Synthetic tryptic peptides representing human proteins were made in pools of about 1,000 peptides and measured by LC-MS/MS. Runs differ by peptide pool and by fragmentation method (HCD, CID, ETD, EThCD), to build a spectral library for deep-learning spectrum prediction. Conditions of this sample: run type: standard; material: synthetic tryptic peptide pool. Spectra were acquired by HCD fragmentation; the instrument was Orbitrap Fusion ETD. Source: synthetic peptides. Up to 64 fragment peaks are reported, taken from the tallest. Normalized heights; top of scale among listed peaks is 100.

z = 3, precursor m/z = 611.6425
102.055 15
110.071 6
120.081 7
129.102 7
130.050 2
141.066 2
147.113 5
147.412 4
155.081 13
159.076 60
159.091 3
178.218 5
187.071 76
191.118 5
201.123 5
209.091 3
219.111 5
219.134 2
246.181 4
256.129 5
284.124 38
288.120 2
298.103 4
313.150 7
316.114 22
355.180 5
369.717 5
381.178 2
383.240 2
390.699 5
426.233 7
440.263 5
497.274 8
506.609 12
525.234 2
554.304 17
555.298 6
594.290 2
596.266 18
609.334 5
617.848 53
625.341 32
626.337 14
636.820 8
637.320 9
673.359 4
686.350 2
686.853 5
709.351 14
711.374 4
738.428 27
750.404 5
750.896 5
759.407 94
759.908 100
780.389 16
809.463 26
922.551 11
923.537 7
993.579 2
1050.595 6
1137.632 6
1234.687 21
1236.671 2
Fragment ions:
mz,ion
102.06,immonium E
110.07,immonium H
129.10,y1-H2O
147.11,y1
155.08,internal PG
159.08,a2
187.07,b2
246.18,y2
284.12,internal EPG
288.12,a3
298.10,b3-H2O
313.15,internal PSGA
316.11,b3
369.72,y7++
381.18,internal PGEP
383.24,y3
426.23,internal PSGAL
440.26,y4
497.27,internal PSGALA
506.61,y16+++
525.23,internal PGEPSG
554.30,y5
555.30,y5 isotope
609.33,y13-NH3++
617.85,y13++
625.34,y6
626.34,y6 isotope
673.36,y14-H2O++
738.43,y7
750.40,y16-H2O++
750.90,y16-NH3++
759.41,y16++
759.91,y16++ isotope
809.46,y8
922.55,y9
993.58,y10
1050.60,y11
1137.63,y12
1234.69,y13
Putative IDs:
* DAEPGEPSGALALANGHVK (99%)
Modifications: none
Formula: C78H125N23O28
Error: -0.4 ppm
Matched intensity: 84%
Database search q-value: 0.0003
Measured neutral mass: 1831.906 Da
Stretches of unproven order: D1-A2, P4-E6